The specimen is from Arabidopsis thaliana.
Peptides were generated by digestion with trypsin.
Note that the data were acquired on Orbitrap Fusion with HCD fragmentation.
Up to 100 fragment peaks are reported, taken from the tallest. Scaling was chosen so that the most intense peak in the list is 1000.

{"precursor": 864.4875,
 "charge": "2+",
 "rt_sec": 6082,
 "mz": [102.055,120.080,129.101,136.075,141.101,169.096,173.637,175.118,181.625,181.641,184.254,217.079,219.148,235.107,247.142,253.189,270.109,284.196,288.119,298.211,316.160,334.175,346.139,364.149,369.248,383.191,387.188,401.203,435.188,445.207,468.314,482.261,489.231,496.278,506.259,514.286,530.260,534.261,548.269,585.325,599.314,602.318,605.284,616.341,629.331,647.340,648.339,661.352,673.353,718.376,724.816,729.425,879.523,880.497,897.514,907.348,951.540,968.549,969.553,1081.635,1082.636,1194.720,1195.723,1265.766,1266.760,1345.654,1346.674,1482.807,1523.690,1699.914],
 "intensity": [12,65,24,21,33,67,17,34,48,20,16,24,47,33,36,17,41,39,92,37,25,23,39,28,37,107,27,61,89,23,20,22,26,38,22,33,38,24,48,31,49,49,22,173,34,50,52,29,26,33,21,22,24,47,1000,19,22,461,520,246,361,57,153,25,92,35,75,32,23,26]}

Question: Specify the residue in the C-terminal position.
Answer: Arginine, symbol R.

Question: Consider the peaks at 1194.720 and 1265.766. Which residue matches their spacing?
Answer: Gap 71.046: alanine (A), residue mass 71.037.

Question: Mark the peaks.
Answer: {"y1": 175.118, "y6": 616.341, "y7": 729.425, "y9": 897.514, "y10": 968.549, "y11": 1081.635, "y12": 1194.720, "y13": 1265.766, "b2": 247.142, "b3": 334.175, "b5": 534.261, "b6": 647.340, "b15": 1482.807, "y6-NH3": 599.314, "y9-NH3": 880.497, "b4-H2O": 445.207, "b6-H2O": 629.331, "a2": 219.148, "a5": 506.259, "internal-AP-CO": 141.101, "internal-AP": 169.096, "internal-FS": 235.107, "internal-SEA-H2O": 270.109, "internal-SEA": 288.119, "internal-ALL": 298.211, "internal-FSE-H2O": 346.139, "internal-FSE": 364.149, "internal-ALLA": 369.248, "internal-SEAL": 401.203, "internal-FSEA": 435.188, "imm. E": 102.055, "imm. F": 120.080, "y10 13C": 969.553}

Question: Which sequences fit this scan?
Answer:
1) VFSEALLAPAIPSVSAR	near certain, 99%

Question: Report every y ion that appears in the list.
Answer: y1, y6, y7, y9, y10, y11, y12 and y13.

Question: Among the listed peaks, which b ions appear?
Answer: b2, b3, b5, b6 and b15.

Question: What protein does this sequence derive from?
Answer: Dicarboxylate transporter 1, chloroplastic (DIT1, Q9LXV3), residues 212 to 228.

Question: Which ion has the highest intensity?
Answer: The ion observed at m/z 897.514 is y9. It represents the last 9 residues (PAIPSVSAR), charge 1+.